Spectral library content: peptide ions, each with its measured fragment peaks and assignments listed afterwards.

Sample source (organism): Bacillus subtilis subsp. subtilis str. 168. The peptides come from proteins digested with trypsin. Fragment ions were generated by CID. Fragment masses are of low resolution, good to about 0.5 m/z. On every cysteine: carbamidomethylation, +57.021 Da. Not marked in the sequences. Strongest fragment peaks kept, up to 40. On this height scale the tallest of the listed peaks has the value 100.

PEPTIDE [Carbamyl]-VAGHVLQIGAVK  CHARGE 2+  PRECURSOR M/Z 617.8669
  365.2 <4%>
  374.3 <4%> (y4)
  380.2 <3%> (a4)
  408.2 <7%> (b4)
  459.7 <4%>
  464.4 <2%>
  479.3 <2%> (a5)
  482.9 <16%> (y9^2+)
  487.4 <6%> (y5)
  507.4 <8%> (b5)
  511.4 <13%> (y10^2+)
  546.8 <29%> (y11^2+)
  547.5 <6%>
  577.6 <3%>
  585.5 <3%>
  587.4 <3%>
  596.5 <100%>
  597.4 <4%>
  598.5 <5%> (y6-NH3)
  599.6 <5%>
  600.5 <4%>
  602.6 <2%> (b6-H2O)
  603.4 <3%>
  605.6 <3%>
  606.6 <3%>
  609.1 <25%> (parent-H2O^2+)
  609.9 <4%>
  705.5 <2%>
  728.5 <28%> (y7)
  729.5 <6%> (y7 13C)
  748.5 <4%> (b7)
  805.9 <3%>
  820.0 <3%>
  827.7 <20%> (y8)
  828.7 <4%> (y8 13C)
  861.5 <4%> (b8)
  964.6 <4%> (y9)
  989.6 <4%> (b10)
  1021.8 <4%> (y10)
  1088.7 <3%> (b11)
Confidence in the match: fairly confident, 85%